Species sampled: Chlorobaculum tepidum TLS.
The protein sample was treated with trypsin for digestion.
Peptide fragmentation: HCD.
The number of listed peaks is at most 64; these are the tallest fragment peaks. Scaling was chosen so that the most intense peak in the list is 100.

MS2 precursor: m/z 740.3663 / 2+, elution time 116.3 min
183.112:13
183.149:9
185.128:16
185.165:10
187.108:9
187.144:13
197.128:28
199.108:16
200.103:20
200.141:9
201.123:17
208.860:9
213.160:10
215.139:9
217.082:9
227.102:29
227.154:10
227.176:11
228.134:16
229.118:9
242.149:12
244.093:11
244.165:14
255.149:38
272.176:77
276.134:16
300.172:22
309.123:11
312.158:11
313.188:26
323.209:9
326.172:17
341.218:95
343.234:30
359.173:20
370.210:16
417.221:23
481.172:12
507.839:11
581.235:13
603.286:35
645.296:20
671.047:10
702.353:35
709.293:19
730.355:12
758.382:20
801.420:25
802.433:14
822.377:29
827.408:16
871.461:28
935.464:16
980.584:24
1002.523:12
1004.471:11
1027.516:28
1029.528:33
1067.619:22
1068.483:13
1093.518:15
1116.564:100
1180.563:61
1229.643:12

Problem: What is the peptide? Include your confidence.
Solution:
1) WLSGTLLQSM(+15.99)GDR (99%)

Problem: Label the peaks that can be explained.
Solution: 272.176 a2, 300.172 b2, 581.235 y5, 645.296 y6-CH4SO, 709.293 y6, 758.382 y7-CH4SO, 822.377 y7, 871.461 y8-CH4SO, 935.464 y8, 1029.528 y10-CH4SO, 1116.564 y11-CH4SO, 1180.563 y11, 1229.643 y12-CH4SO

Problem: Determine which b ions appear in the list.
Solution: b2.

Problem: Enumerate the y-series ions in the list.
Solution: y5, y6, y7, y8 and y11.

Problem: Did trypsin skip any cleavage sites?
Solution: None present.

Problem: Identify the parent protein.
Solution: TPR domain protein (CT1998, Q8KB00), residues 542 to 554.